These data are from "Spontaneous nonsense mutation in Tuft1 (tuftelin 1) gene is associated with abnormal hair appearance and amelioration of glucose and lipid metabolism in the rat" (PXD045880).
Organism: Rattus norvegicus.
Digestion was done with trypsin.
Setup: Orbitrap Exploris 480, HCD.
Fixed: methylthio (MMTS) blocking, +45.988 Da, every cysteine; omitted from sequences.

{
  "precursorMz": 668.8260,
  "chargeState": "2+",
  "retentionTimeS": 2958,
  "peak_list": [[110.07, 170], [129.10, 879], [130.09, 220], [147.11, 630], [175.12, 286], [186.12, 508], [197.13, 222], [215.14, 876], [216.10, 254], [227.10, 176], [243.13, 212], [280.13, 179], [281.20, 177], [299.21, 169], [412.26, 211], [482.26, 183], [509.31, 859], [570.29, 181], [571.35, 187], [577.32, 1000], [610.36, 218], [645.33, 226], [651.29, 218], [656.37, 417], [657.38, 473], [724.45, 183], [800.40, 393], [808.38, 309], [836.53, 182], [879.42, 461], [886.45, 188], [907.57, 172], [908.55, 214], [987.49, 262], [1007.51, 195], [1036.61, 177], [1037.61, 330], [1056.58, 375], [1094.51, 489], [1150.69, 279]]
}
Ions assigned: y1 +K (147.11), y4 +TAY (482.26), y5 +Y (645.33), y6 +Y (808.38), y7 +A (879.42), y9 +SQ (1094.51), b2 +EI (243.13), y1-H2O (129.10), y1-NH3 (130.09), a2 (215.14)
Candidate peptides:
#1 EISQAYYTAYK [99%]
Error: +2.1 ppm; Matched intensity: 34%; Cleavages seen: 6 of 10; Source protein: Annexin A3 (Anxa3, P14669); Residues: 128-138; Species: Rattus norvegicus
Another precursor seems to contribute: GKLEAIITPPPAK, 2+, precursor 667.91. Ions: b2 (186.12), b3 (299.21), y4 (412.26), y5 (509.31), y6 (610.36), y9 (907.57)